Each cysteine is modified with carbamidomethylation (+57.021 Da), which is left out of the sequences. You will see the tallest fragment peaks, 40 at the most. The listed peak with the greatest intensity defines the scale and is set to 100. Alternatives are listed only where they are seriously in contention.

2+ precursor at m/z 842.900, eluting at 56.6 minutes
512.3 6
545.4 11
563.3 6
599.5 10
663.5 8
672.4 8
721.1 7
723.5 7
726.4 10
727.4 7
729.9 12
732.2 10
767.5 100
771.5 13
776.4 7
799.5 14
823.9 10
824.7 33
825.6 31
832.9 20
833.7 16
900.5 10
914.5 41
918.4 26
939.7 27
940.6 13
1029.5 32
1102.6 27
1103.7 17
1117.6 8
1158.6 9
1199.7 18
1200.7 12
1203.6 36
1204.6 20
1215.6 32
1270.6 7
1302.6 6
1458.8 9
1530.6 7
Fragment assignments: 512.3: y(4); 599.5: y(5); 663.5: y(12)-H2O²⁺; 672.4: y(12)²⁺; 721.1: y(13)-H2O²⁺; 729.9: y(13)²⁺; 767.5: y(7); 771.5: b(7); 900.5: b(8)-H2O; 914.5: y(8); 918.4: b(8); 1029.5: y(9); 1158.6: y(10); 1215.6: y(11); 1302.6: b(12); 1458.8: y(13)
First choice: ILDQGEDFPASEMAR[Label:13C(6)] - very high
Chemical formula: C65[13C]6H111N19O26S
Matched intensity: 47%
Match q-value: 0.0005
Taxon: Mus musculus
Precursor neutral mass: 1683.785 Da
Order not fixed by the main ion series: P9-A10, M13-R15

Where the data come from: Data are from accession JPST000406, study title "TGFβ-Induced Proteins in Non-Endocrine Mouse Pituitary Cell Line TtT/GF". The sample is from Mus musculus. The sample: strain: TtT/GF; material: cultured cells; silac mix: vehicle (light) and SB431542 TGFβ receptor I inhibitor (heavy); fraction: fraction 2. Digest: trypsin. Data were collected on LTQ Orbitrap. MS2 resolution: low (0.5 m/z tolerance).